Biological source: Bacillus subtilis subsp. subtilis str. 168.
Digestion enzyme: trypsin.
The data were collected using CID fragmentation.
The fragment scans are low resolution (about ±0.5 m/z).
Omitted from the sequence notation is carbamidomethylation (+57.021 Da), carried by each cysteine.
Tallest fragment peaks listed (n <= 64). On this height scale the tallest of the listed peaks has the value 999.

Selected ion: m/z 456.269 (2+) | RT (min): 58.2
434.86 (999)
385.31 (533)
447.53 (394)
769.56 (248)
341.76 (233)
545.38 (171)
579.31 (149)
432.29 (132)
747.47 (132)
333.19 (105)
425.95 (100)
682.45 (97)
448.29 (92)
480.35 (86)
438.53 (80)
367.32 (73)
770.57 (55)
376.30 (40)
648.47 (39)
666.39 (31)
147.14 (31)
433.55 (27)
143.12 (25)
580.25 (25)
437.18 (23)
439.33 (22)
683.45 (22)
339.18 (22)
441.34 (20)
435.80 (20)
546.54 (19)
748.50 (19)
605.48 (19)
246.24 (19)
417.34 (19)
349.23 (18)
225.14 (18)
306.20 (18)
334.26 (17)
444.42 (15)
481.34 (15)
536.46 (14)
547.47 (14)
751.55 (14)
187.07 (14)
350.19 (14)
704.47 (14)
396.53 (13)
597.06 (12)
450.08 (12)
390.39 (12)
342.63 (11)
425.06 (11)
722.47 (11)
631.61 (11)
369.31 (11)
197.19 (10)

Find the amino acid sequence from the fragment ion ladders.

Neutral mass 910.523 Da (precursor m/z 456.269, 2+).

y series, C-terminal end first, starting from the mass of water plus a proton (19.018):
y1 147.14: +128.12 = K/Q
y 333.19: +186.05 = tentatively W, or A + D, or E + G, or S + V, order unknown
y 432.29: +99.10 = V
y 545.38: +113.09 = L/I
y 682.45: +137.07 = H
y 769.56: +87.11 = S
The last y ion falls 141.97 short of MH+, which corresponds to perhaps A + A

b ions: N-terminus first, starting mass one proton (1.007):
b 143.12: +142.11 = perhaps A + A
b 367.32: +224.20 = tentatively H + S, order unknown
b 480.35: +113.03 = L/I
b 579.31: +98.96 = V
b 666.39: +87.08 = S
What is left from the last b ion to MH+ less water: 227.13 = tentatively A + R, or K/Q + V, or L/I + N, order unknown

Given the precursor mass, the b ion at 666.39 and the y ion at 147.14 break bonds that are 99.01 apart: V

Sequence with mass gaps: <142.11>SHLVSV(K/Q). L = Leu or Ile.

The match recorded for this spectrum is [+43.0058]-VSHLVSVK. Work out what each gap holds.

142.11: [+43.0058]-V, 142.074 by calculation
Total: 910.524 Da calculated, 910.523 Da from the precursor.

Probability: 85%
Assignments:
y(1): 147.14
y(3): 333.19
y(4): 432.29
y(5): 545.38
y(6): 682.45
y(6)++: 341.76
y(7): 769.56
y(7)++: 385.31
b(1): 143.12
b(3): 367.32
b(4): 480.35
b(5): 579.31
b(6): 666.39
y(7)-H2O++: 376.30
b(6)-H2O: 648.47
b(7)-H2O: 747.47
a(3): 339.18
precursor-H2O++: 447.53
b(4) M+1: 481.34
y(5) M+1: 546.54
b(5) M+1: 580.25
y(6) M+1: 683.45
b(7)-H2O M+1: 748.50
y(7) M+1: 770.57